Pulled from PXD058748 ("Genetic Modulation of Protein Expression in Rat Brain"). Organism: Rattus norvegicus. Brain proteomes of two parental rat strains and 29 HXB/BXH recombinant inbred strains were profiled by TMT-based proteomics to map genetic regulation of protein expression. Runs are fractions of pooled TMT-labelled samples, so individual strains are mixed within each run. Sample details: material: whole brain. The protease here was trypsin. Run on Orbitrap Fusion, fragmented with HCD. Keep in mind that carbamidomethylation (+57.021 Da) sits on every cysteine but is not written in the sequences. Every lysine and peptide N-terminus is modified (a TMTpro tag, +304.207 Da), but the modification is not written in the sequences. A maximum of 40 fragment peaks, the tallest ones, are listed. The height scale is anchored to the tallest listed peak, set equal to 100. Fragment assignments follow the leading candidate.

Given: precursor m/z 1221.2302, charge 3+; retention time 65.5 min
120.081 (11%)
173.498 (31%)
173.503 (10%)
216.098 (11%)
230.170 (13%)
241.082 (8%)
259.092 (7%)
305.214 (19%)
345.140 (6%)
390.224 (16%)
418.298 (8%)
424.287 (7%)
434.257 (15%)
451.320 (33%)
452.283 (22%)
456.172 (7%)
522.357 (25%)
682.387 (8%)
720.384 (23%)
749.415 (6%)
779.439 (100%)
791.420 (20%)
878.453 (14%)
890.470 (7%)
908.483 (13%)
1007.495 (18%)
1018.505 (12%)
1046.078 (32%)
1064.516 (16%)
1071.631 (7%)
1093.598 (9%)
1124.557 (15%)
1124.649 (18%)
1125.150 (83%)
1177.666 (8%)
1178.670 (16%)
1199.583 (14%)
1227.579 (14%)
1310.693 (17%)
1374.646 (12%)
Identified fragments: 451.320 y1 +K, 522.357 y2 +A, 682.387 y3 +C, 779.439 y4 +P, 390.224 y4^2+, 908.483 y5 +E, 1124.557 y7 +SE, 434.257 b1 +E, 720.384 b4 +GTQ, 791.420 b5 +A, 878.453 b6 +S, 1007.495 b7 +E, 1064.516 b8 +G, 1227.579 b9 +Y, 1374.646 b10 +F, 890.470 y5-H2O, 1199.583 a9, 216.098 int(SQ), 241.082 int(EE-H2O), 259.092 int(EE), 345.140 int(SQE), 120.081 immonium F, 305.214 cleaved tag
Match: EGTQASEGYFSQSQEEEFAQSEEPCAK
Match probability: 99%
Not ruled out: n/a
Modifications: only the fixed ones
Calculated monoisotopic mass: 3660.6659 Da
Precursor mass error: +0.8 ppm
Matched intensity: 58%